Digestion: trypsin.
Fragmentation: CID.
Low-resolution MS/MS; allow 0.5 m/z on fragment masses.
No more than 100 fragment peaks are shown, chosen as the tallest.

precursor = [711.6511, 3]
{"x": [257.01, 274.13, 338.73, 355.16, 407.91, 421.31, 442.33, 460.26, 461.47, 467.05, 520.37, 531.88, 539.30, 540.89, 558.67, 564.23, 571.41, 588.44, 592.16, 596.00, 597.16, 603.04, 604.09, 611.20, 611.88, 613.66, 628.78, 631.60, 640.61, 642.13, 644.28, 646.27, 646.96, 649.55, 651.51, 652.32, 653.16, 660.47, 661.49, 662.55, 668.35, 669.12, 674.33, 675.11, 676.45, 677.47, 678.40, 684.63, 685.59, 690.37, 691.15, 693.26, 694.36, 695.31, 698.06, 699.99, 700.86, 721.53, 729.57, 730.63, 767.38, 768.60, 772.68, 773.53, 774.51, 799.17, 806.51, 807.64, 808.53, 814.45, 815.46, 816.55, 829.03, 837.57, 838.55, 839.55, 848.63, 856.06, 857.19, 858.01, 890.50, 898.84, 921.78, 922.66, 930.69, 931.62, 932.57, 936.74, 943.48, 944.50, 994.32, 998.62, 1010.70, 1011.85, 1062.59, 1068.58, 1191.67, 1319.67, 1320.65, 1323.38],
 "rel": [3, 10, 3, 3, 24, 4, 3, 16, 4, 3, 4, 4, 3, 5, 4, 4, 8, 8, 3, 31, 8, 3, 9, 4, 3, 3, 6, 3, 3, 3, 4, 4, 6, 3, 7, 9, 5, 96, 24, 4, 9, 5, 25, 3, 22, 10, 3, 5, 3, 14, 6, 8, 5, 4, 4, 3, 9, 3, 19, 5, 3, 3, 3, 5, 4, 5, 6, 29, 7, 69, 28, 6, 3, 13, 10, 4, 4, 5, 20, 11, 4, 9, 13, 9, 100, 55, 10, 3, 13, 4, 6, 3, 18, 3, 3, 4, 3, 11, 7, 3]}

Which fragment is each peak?
mz,ion
460.26,y(4)
588.44,y(5) +Q
814.45,y(7) +PE
407.91,y(7)^2
943.48,y(8) +E
729.57,y(12)^2
807.64,y(13)^2 +R
857.19,y(14)^2 +V
930.69,y(15)^2 +M(+15.99)
1010.70,y(16)^2 +C(+57.02)
674.33,y(16)^3
274.13,b(2) +LC(+57.02)
421.31,b(3) +M(+15.99)
520.37,b(4) +V
676.45,b(5) +R
1062.59,b(8) +PC(+57.02)E
531.88,b(8)^2
596.00,b(9)^2 +Q
1319.67,b(10) +E
660.47,b(10)^2
837.57,b(13)^2 +PEQ
571.41,y(5)-NH3
677.47,b(5) M+1
815.46,y(7) M+1
944.50,y(8) M+1
1320.65,b(10) M+1

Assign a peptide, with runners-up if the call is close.
LC(+57.02)M(+15.99)VRPC(+57.02)EQEPEQPTDK (confidence 99%)

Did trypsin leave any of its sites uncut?
No missed cleavages.

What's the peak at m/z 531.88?
The annotation at m/z 531.88 is b(8)^2, which stands for the first 8 residues (LCMVRPCE), charge 2+.

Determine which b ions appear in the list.
b2, b3, b4, b5, b8, b9, b10 and b13.